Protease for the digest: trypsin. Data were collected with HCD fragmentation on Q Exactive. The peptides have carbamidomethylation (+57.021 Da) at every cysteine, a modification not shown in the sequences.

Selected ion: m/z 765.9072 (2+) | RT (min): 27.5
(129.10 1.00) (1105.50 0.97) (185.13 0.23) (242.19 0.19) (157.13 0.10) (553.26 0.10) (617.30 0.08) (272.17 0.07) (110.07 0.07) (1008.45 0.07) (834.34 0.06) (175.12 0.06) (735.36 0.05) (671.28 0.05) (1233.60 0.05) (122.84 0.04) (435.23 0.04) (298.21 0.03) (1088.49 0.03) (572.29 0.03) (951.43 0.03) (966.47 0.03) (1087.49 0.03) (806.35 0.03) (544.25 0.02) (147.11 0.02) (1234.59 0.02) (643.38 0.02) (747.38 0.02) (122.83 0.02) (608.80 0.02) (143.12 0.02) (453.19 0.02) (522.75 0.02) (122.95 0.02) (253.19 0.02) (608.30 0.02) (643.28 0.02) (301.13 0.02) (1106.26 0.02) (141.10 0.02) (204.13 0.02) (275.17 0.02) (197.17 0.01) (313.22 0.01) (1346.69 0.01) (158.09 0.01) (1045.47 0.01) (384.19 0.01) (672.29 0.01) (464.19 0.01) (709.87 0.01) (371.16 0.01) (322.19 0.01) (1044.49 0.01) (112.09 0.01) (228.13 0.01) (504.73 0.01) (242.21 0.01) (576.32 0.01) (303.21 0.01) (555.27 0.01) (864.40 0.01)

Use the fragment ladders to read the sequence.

Precursor (2+) at m/z 765.9072: neutral mass 1529.800 Da.

y ions read from the C-terminal end; the starting point is water plus a proton (19.018):
y1 175.12: +156.10 = R
y2 272.17: +97.05 = P
y3 435.23: +163.06 = Y
y4 572.29: +137.06 = H
y5 735.36: +163.07 = Y
y6 864.40: +129.04 = E
y7 951.43: +87.03 = S
y8 1008.45: +57.02 = G
y9 1105.50: +97.05 = P
y10 1233.60: +128.10 = K
y11 1346.69: +113.09 = L/I
Whole peptide (MH+) minus the last y ion: 184.12 = a gap (could be A + L/I, in either order)

b series, N-terminal end first, starting from the mass of a proton (1.007):
b2 185.13: +184.12 = a gap (could be A + L/I, in either order)
b3 298.21: +113.08 = L/I

Partial sequence: <gap 184.12>LKPGSEYHYPR. L stands for leucine or isoleucine, which have the same mass.

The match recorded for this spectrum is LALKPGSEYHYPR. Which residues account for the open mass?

LA weighs 184.121, for the gap of 184.12.
Its calculated mass is 1529.799 Da, and the precursor gives 1529.800.

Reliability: firm, 99%
Identified fragments: imm(H) = 110.07, imm(R-NH3) = 112.09, a2 = 157.13, y1-NH3 = 158.09, y1 = 175.12, b2 = 185.13, int LK = 242.19, y2 = 272.17, b3 = 298.21, int YH = 301.13, int ALK = 313.22, int PGSE = 371.16, y3 = 435.23, int YHY = 464.19, y8++ = 504.73, y9-H2O++ = 544.25, y9++ = 553.26, y4-NH3 = 555.27, y4 = 572.29, y10-H2O++ = 608.30, y10-H2O++ isotope = 608.80, y10++ = 617.30, int PGSEYH = 671.28, y5 = 735.36, y6 = 864.40, y7 = 951.43, y8 = 1008.45, y9-H2O = 1087.49, y9-NH3 = 1088.49, y9 = 1105.50, y10 = 1233.60, y11 = 1346.69